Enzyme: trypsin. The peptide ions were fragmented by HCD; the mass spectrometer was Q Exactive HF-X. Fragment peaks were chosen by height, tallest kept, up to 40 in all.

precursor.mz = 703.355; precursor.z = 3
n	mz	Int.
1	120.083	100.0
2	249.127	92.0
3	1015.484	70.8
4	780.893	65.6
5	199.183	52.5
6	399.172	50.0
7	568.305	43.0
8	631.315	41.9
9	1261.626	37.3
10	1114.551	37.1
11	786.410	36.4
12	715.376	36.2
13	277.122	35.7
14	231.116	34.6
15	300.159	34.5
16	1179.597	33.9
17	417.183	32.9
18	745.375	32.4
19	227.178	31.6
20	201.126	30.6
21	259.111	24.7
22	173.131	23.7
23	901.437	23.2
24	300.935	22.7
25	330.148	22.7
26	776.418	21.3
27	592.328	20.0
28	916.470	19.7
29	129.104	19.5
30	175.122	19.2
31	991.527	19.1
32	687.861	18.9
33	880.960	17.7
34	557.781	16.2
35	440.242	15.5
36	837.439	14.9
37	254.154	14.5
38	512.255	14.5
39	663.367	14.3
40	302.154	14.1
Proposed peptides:
#1 EFASLADIFVNDAFGAAH[+57.0215]R - 0.75
Measured neutral mass: 2107.043 Da
Matched peaks: y1 (175.12); y3 (440.24); y5 (568.31); y6 (715.38); y7 (786.41); y8 (901.44); y9 (1015.48); y10 (1114.55); y10++ (557.78); y11 (1261.63); y11++ (631.32); y12++ (687.86); y13++ (745.38); y14++ (780.89); y15++ (837.44); y16++ (880.96); y17++ (916.47); b2 (277.12); b2-H2O (259.11); b3-H2O (330.15); b4-H2O (417.18); a2 (249.13); internal SL-CO (173.13); internal SL (201.13); internal LAD (300.16); F immonium (120.08)